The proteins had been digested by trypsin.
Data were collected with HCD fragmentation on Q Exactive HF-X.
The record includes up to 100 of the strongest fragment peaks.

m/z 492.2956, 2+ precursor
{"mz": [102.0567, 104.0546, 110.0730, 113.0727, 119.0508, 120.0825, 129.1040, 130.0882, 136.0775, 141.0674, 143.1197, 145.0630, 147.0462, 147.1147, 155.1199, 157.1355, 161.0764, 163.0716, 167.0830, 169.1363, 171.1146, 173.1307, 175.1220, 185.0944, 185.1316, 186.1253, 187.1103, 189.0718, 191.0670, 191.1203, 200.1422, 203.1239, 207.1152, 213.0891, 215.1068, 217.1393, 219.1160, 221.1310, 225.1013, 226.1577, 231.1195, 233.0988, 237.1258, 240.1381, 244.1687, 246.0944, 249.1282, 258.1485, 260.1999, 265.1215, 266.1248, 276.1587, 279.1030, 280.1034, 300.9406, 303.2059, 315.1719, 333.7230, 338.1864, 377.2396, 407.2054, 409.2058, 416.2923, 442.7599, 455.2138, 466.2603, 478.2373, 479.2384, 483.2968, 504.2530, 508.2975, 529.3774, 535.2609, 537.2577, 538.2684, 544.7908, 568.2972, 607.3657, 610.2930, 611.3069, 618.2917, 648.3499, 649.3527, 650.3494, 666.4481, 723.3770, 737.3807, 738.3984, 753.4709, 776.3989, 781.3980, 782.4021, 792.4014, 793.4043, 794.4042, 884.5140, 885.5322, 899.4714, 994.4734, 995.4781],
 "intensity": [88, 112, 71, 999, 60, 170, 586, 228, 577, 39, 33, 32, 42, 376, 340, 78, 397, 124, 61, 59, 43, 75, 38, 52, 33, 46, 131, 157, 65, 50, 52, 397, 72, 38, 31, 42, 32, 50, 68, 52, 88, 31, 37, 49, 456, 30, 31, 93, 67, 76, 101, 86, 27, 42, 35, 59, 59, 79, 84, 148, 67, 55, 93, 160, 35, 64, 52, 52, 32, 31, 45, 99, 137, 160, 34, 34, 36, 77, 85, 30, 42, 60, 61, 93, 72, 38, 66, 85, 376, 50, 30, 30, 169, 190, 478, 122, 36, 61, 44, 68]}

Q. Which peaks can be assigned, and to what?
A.
147.1147 y1 +K
303.2059 y3 +GV
416.2923 y4 +L
529.3774 y5 +L
333.7230 y6++ +H
753.4709 y7 +S
377.2396 y7++
884.5140 y8 +M
442.7599 y8++
231.1195 b2 +VM
455.2138 b4 +SH
568.2972 b5 +L
129.1040 y1-H2O
130.0882 y1-NH3
203.1239 a2
338.1864 int(SHL)
104.0546 imm. M
110.0730 imm. H

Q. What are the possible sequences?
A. VMSHLLGVK, probability 0.99

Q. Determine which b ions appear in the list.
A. b2, b4 and b5.

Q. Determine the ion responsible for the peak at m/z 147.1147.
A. The identity of the m/z 147.1147 peak is y1: the last residue (K), charge 1+.